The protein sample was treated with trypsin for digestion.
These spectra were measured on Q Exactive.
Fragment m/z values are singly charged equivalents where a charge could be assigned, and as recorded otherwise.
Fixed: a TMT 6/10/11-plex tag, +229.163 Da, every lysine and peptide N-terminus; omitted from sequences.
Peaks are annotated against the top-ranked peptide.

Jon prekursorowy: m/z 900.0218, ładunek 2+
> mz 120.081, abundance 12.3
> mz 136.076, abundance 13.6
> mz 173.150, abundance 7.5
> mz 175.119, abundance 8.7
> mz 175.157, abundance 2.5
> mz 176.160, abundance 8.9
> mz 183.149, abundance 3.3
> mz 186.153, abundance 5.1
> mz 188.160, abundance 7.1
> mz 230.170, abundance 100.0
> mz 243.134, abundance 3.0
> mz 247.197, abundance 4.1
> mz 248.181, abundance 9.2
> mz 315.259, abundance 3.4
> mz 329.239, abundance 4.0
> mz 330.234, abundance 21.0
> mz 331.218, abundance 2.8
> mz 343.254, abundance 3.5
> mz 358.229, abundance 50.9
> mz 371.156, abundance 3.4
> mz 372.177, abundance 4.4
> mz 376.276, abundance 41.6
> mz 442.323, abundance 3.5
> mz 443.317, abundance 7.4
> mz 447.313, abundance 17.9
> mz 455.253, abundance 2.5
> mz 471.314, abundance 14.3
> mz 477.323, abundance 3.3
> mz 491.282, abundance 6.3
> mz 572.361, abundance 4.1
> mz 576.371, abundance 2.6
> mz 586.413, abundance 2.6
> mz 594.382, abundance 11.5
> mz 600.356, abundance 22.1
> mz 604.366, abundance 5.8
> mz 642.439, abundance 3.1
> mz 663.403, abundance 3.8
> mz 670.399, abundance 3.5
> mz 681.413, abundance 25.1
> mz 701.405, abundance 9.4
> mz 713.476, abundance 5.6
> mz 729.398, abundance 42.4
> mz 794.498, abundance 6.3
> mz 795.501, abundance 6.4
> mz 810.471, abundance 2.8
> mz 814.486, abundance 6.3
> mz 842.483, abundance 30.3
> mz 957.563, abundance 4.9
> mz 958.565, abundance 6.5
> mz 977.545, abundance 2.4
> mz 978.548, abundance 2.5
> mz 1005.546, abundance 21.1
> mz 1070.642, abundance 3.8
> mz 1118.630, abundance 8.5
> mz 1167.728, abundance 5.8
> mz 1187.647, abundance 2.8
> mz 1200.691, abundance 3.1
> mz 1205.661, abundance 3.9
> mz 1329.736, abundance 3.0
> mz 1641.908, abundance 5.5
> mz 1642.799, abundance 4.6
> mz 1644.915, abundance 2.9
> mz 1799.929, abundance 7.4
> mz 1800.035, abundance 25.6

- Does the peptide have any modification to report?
  None.

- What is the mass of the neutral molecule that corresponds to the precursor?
  The expression (m/z − 1.00728) × 2 evaluates to 1798.029 Da.

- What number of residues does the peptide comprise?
  It has 11 residues.

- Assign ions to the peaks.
  376.276 y1 +K | 447.313 y2 +A | 594.382 y3 +F | 681.413 y4 +S | 794.498 y5 +L | 957.563 y6 +Y | 1070.642 y7 +L | 358.229 b1 +Q | 471.314 b2 +I | 600.356 b3 +E | 729.398 b4 +E | 842.483 b5 +L | 1005.546 b6 +Y | 1118.630 b7 +L | 1205.661 b8 +S | 576.371 y3-H2O | 663.403 y4-H2O | 1187.647 b8-H2O | 330.234 a1 | 443.317 a2 | 572.361 a3 | 701.405 a4 | 814.486 a5 | 977.545 a6 | 243.134 int. IE | 372.177 int. IEE | 120.081 imm. F | 136.076 imm. Y | 230.170 whole tag | 795.501 y5 M+1 | 978.548 a6 M+1

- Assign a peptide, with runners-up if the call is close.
  * QIEELYLSFAK (prob. 0.99)